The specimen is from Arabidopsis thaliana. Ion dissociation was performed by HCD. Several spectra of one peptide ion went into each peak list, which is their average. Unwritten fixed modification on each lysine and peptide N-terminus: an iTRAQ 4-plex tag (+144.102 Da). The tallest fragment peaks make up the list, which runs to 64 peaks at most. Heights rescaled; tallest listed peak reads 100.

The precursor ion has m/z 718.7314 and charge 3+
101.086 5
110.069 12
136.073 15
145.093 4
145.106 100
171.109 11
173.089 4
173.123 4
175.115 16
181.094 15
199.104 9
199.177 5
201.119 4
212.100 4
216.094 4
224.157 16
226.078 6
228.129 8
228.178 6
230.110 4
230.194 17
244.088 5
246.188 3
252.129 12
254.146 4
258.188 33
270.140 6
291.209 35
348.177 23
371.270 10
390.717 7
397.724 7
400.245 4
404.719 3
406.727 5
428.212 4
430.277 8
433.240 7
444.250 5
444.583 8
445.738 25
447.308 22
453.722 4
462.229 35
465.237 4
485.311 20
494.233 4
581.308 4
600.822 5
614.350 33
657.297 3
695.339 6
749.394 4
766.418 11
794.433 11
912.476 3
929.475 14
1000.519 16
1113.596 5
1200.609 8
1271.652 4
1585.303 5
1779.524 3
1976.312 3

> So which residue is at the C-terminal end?
Lysine, i.e. K.

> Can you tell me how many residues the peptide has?
A total of 17 residues.

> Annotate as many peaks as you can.
291.209,y1+ +K
447.308,y2+ +R
224.157,y2++
766.418,y5+ +GFD
929.475,y6+ +Y
1000.519,y7+ +A
1113.596,y8+ +L
600.822,y9++ +S
1271.652,y10+ +A
258.188,b1+ +I
371.270,b2+ +I
485.311,b3+ +N
614.350,b4+ +E
430.277,y2-NH3+
749.394,y5-NH3+
794.433,b6-H2O+
230.194,a1+
145.093,int(TA-CO)
171.109,int(PT-CO)
173.089,int(TA)
173.123,int(SL-CO)
181.094,int(PT-H2O)
199.104,int(PT)
201.119,int(SL)
212.100,int(AAS-H2O)
216.094,int(NE-CO)
226.078,int(NE-H2O)
228.129,int(IN)
230.110,int(AAS)
244.088,int(NE)
252.129,int(PTA-H2O)
270.140,int(PTA)
428.212,int(PTAAS)
136.073,Y immonium
145.106,tag ion

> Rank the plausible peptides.
IINEPTAASLAYGFDRK (0.99)